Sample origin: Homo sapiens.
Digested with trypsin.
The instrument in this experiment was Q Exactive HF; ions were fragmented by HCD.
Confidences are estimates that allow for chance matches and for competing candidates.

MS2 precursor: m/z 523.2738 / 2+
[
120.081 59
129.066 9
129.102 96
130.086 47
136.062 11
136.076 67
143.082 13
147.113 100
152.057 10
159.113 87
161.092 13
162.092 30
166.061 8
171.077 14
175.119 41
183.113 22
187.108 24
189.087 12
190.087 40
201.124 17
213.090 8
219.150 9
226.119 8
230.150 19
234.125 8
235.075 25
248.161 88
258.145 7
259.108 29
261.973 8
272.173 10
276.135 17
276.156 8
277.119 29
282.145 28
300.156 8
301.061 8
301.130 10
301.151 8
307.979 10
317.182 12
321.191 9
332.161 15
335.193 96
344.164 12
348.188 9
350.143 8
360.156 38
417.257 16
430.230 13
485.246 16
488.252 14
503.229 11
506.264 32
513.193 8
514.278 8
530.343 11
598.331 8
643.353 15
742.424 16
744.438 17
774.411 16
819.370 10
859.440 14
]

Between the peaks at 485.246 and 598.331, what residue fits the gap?
Peak-to-peak difference 113.085; matches leucine or isoleucine (L/I), residue mass 113.084.

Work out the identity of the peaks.
147.11	y1 +K
348.19	y3 +SN
485.25	y4 +H
598.33	y5 +L
859.44	y7 +NF
187.11	b2 +SV
301.15	b3 +N
129.10	y1-H2O
130.09	y1-NH3
234.13	y4-H2O^2
159.11	a2
120.08	imm(F)

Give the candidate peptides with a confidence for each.
1. SVNFLHSNK, 99%

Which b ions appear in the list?
b2 and b3.